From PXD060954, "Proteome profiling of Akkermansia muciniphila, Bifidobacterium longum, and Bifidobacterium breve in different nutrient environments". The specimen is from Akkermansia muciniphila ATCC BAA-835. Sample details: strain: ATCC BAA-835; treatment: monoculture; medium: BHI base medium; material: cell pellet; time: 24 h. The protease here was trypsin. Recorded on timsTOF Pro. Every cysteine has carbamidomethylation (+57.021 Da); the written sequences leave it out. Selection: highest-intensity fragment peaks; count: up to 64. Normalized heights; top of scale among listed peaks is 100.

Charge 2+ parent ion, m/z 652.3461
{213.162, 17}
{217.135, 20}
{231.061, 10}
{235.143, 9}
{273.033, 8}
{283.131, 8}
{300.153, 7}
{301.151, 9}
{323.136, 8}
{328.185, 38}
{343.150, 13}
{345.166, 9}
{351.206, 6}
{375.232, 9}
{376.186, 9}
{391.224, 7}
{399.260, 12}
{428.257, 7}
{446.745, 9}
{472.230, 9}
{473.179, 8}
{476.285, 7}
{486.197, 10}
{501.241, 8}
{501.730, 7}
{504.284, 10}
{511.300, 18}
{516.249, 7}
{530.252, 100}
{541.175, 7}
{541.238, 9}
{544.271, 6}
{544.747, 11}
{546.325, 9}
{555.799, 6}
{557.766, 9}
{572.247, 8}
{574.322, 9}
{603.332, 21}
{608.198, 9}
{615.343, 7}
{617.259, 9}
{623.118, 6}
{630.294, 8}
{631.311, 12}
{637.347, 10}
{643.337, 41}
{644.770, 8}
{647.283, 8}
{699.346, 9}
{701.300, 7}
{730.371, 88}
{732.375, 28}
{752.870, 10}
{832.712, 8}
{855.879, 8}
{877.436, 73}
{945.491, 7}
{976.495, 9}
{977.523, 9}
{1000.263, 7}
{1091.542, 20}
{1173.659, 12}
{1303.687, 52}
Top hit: VIDVFSIPERE 99%
Chemical formula: C59H94N14O19
Calculated mass: 1302.6820 Da
Intensity explained: 48%
Cleavages seen: 6 of 10
From protein: Transcriptional regulator, LysR family (Amuc_0910, B2UQK7)
Position in protein: 295-305
Neutral mass: 1302.678 Da
Residues the ladder does not order: V1-I2, P8-E11
Peak labels:
| m/z | ion |
|---|---|
| 213.16 | b2+ |
| 328.19 | b3+ |
| 530.25 | y4+ |
| 546.33 | a5+ |
| 574.32 | b5+ |
| 643.34 | y5+ |
| 730.37 | y6+ |
| 877.44 | y7+ |
| 976.50 | y8+ |
| 1091.54 | y9+ |
| 1303.69 | parent+ |